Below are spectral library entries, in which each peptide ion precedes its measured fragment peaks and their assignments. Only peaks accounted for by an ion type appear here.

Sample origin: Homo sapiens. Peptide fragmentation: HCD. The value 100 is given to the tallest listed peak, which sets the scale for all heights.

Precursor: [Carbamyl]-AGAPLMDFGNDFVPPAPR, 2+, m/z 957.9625
172.072(9) b2
175.119(7) y1
183.150(8) PL-CO internal
211.144(11) PL internal
215.114(2) a3
226.120(2) GAP internal
243.109(8) b3
255.146(4) y2-NH3
266.151(4) PPA internal
272.172(27) y2
339.204(4) GAPL internal
340.162(4) b4
440.264(6) y4
453.248(5) b5
457.212(21) PLMD internal
520.289(9) y5-NH3
537.314(100) y5
604.282(4) PLMDF internal
783.458(6) y7
1069.543(8) y10
1331.638(11) y12
1462.684(10) y13
1672.820(9) y15
Posterior probability: 99%

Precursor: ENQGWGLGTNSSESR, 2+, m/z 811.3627
159.092(7) imm. W
226.082(14) b2-H2O
243.109(7) NQ internal
244.092(3) b2
262.151(17) y2
354.141(17) b3-H2O
372.158(5) b3
391.193(4) y3
411.162(20) b4-H2O
429.176(3) b4
478.222(4) y4
565.260(6) y5
597.241(13) b5-H2O
654.266(12) b6-H2O
655.254(5) b6-NH3
679.297(12) y6
680.817(13) y13-H2O++
689.818(4) y13++
780.347(17) y7
819.350(4) y8-H2O
837.368(85) y8
950.455(21) y9
989.468(4) y10-H2O
1007.474(100) y10
1193.562(18) y11
1250.576(37) y12
Posterior probability: 99%

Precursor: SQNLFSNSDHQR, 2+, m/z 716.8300
120.081(7) imm. F
175.120(8) y1
199.072(31) b2-NH3
200.141(11) NL-CO internal
216.099(91) b2
228.135(6) NL internal
303.177(12) y2
330.143(38) b3
440.239(100) y3
555.266(8) y4
756.346(10) y6
843.375(68) y7
973.410(11) y8-NH3
990.440(73) y8
Posterior probability: 90%